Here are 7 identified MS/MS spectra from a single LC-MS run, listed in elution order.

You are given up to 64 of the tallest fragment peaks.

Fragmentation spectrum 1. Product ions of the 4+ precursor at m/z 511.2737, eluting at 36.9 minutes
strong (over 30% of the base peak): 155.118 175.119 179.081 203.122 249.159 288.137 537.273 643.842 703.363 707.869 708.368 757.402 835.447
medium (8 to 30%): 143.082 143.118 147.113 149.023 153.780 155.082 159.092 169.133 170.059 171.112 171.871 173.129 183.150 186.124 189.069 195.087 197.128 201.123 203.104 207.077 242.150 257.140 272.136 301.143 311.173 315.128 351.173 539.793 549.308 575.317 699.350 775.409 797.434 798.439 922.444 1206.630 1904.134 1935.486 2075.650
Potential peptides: {"AAVMGVVQAHFRPEFINR": "99%"}
Identified fragments: 175.12 -> y1, 549.31 -> y4, 775.41 -> y6, 311.17 -> y7(3+), 539.79 -> y8(2+), 643.84 -> y10(2+), 707.87 -> y11(2+), 757.40 -> y12(2+), 835.45 -> y14(2+), 143.08 -> b2, 242.15 -> b3, 272.14 -> y2-17, 699.35 -> y11-17(2+), 288.14 -> int VMG, 708.37 -> y11(2+) 13C

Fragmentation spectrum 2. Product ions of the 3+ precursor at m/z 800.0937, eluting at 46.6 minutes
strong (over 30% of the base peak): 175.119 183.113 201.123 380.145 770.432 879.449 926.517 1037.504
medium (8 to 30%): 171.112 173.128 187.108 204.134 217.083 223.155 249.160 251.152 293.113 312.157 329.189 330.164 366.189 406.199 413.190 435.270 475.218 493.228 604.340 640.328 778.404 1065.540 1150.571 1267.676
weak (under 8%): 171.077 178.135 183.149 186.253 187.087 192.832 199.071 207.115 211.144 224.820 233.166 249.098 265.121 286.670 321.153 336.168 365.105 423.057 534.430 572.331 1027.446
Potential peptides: {"ISEYIFQHLNNIGVPTHFIR": "90%"}
Identified fragments: 175.12 -> y1, 435.27 -> y3, 572.33 -> y4, 286.67 -> y4(2+), 770.43 -> y6, 926.52 -> y8, 1267.68 -> y11, 201.12 -> b2, 330.16 -> b3, 493.23 -> b4, 183.11 -> b2-18, 312.16 -> b3-18, 475.22 -> b4-18, 173.13 -> a2, 171.11 -> int IG, 199.07 -> int SE-18, 217.08 -> int SE, 223.16 -> int HL-28, 251.15 -> int HL, 293.11 -> int EY, 336.17 -> int PTH, 380.15 -> int SEY, 406.20 -> int EYI, 413.19 -> int FQH

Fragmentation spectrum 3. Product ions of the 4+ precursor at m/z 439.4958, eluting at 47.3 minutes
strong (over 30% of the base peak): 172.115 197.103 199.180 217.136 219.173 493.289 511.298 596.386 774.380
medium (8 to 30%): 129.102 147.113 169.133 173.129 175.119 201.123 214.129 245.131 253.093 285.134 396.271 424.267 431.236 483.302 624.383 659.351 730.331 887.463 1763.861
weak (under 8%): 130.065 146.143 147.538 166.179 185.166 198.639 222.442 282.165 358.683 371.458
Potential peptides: {"GRPLSLMILDIDHFK": "99%"}
Identified fragments: 147.11 -> y1, 431.24 -> y3, 659.35 -> y5, 774.38 -> y6, 887.46 -> y7, 214.13 -> b2, 424.27 -> b4, 511.30 -> b5, 624.38 -> b6, 129.10 -> y1-18, 197.10 -> b2-17, 493.29 -> b5-18, 396.27 -> a4, 483.30 -> a5, 596.39 -> a6

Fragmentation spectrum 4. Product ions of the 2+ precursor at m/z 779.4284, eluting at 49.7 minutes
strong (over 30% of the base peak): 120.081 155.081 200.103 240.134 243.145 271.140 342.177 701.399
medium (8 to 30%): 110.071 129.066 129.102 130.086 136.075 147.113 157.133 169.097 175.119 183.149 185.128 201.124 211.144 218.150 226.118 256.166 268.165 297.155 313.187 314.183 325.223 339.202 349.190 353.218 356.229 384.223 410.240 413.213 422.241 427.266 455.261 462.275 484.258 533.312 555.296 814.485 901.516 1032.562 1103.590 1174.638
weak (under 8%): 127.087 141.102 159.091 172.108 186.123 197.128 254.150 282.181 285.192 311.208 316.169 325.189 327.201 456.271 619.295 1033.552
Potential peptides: {"AGAAIAAMSLPAALMAK": "99%"}
Identified fragments: 147.11 -> y1, 218.15 -> y2, 349.19 -> y3, 462.28 -> y4, 533.31 -> y5, 701.40 -> y7, 814.49 -> y8, 901.52 -> y9, 1032.56 -> y10, 1103.59 -> y11, 1174.64 -> y12, 129.07 -> b2, 200.10 -> b3, 271.14 -> b4, 384.22 -> b5, 455.26 -> b6, 129.10 -> y1-18, 130.09 -> y1-17, 201.12 -> y2-17, 172.11 -> a3, 243.15 -> a4, 356.23 -> a5, 427.27 -> a6, 240.13 -> int PAA, 256.17 -> int AAI, 282.18 -> int LPA, 313.19 -> int GAAI, 316.17 -> int ALM, 327.20 -> int AAIA, 353.22 -> int LPAA, 484.26 -> int PAALM, 555.30 -> int PAALMA

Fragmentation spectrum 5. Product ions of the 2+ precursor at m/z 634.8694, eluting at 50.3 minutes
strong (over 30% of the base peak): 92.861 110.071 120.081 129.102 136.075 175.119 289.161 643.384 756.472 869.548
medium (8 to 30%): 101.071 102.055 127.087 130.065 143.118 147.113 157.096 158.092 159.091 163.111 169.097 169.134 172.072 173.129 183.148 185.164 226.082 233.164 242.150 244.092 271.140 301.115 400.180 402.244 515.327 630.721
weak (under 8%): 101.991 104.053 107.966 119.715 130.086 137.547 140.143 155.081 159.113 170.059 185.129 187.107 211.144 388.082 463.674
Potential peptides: {"VGNEILQLLGGR": "99%"}
Identified fragments: 175.12 -> y1, 289.16 -> y3, 402.24 -> y4, 515.33 -> y5, 643.38 -> y6, 756.47 -> y7, 869.55 -> y8, 157.10 -> b2, 271.14 -> b3, 400.18 -> b4, 158.09 -> y1-17, 129.10 -> a2, 172.07 -> int GN, 226.08 -> int NE-18, 242.15 -> int LQ, 244.09 -> int NE, 301.12 -> int GNE, 101.07 -> imm Q, 102.06 -> imm E

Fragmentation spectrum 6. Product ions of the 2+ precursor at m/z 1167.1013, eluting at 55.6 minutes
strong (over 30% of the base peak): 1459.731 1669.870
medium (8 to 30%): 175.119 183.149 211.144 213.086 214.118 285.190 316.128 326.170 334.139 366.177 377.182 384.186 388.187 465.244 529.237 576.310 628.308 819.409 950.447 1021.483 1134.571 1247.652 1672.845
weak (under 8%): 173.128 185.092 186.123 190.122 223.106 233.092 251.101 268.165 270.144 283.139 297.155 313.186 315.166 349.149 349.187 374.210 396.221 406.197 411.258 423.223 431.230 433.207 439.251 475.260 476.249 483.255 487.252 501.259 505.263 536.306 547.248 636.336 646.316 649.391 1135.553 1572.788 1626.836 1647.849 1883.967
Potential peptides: {"YSTVGGVPLPDLIAMGWTTQAR": "99%"}
Identified fragments: 175.12 -> y1, 374.21 -> y3, 475.26 -> y4, 576.31 -> y5, 819.41 -> y7, 950.45 -> y8, 1021.48 -> y9, 1134.57 -> y10, 1247.65 -> y11, 1459.73 -> y13, 1669.87 -> y15, 251.10 -> b2, 233.09 -> b2-18, 334.14 -> b3-18, 433.21 -> b4-18, 547.25 -> b6-18, 646.32 -> b7-18, 223.11 -> a2, 183.15 -> int PL-28, 185.09 -> int PD-28, 211.14 -> int PL, 213.09 -> int PD, 214.12 -> int VGG, 313.19 -> int VGGV, 315.17 -> int TVGG, 326.17 -> int LPD, 423.22 -> int PLPD, 439.25 -> int LPDL, 536.31 -> int PLPDL, 649.39 -> int PLPDLI

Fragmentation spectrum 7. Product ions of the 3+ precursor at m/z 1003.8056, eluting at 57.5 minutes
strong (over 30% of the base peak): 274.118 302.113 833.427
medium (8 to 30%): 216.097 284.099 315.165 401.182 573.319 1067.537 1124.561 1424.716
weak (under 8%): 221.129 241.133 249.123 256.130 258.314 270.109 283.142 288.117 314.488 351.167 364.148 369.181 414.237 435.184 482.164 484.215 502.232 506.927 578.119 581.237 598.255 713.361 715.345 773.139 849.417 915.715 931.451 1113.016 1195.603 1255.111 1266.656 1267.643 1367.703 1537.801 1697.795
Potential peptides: {"DWVTNVADTFYC(cam)IGTAAGPHPYPAMVR": "99%"}
Identified fragments: 573.32 -> y5, 833.43 -> y7, 1067.54 -> y9, 1124.56 -> y10, 1195.60 -> y11, 1266.66 -> y12, 1367.70 -> y13, 1424.72 -> y14, 1537.80 -> y15, 1697.80 -> y16, 849.42 -> y16(2+), 302.11 -> b2, 401.18 -> b3, 502.23 -> b4, 715.35 -> b6, 284.10 -> b2-18, 484.22 -> b4-18, 598.26 -> b5-18, 274.12 -> a2, 216.10 -> int TN, 221.13 -> int TF-28, 249.12 -> int TF, 270.11 -> int ADT-18, 288.12 -> int ADT, 315.17 -> int VTN, 364.15 -> int DTF, 414.24 -> int VTNV, 435.18 -> int ADTF

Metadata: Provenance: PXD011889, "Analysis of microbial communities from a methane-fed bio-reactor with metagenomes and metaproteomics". Microbial communities from a methane-fed bioreactor using selenate as the electron acceptor were studied to link community members to methane oxidation and selenate reduction. Metagenomes from biological replicates served as the protein database for metaproteomic detection of expressed proteins. Digested with trypsin. For these measurements the instrument was Q Exactive Plus and fragmentation was done by HCD.